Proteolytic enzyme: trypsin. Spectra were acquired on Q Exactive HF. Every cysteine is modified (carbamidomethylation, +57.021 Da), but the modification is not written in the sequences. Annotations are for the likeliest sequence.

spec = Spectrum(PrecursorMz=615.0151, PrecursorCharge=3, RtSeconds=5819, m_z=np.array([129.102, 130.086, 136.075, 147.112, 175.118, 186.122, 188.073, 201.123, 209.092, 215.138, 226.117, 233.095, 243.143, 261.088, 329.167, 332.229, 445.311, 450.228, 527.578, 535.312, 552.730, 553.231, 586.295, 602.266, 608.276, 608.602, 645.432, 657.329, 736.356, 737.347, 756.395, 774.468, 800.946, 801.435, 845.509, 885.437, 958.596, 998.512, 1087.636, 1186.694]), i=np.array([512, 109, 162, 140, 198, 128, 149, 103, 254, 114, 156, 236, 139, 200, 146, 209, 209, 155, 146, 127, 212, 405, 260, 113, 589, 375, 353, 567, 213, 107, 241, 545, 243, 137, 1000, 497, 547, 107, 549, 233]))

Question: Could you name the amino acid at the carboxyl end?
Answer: K = lysine.

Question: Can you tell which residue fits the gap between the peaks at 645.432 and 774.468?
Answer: The gap amounts to 129.036; the matching residue is glutamate (E) at residue mass 129.043.

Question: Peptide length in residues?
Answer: Residue count: 18.

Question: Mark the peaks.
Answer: 147.11 y1+ +K, 332.23 y3+ +GK, 445.31 y4+ +L, 645.43 y6+ +SL, 774.47 y7+ +E, 845.51 y8+ +A, 958.60 y9+ +L, 1087.64 y10+ +E, 1186.69 y11+ +V, 800.95 y16++, 243.14 b2+ +NK, 586.30 b6+, 657.33 b7+ +A, 329.17 b7++, 756.40 b8+ +V, 885.44 b9+ +E, 998.51 b10+ +L, 129.10 y1-H2O+, 130.09 y1-NH3+, 535.31 y10-H2O++, 226.12 b2-NH3+, 186.12 int(GK), 201.12 int(SL)

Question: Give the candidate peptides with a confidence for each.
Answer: NKTGNAAVELAESLLGKK
Confidence: very high
Close rivals: none

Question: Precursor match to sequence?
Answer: The theoretical value, m/z 615.0143, yields a relative error of +1.3 ppm.

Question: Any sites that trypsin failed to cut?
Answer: Uncut after K2 and K17; total 2.

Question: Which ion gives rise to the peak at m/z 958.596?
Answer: m/z 958.596 represents y9+, namely the last 9 residues (LAESLLGKK), charge 1+.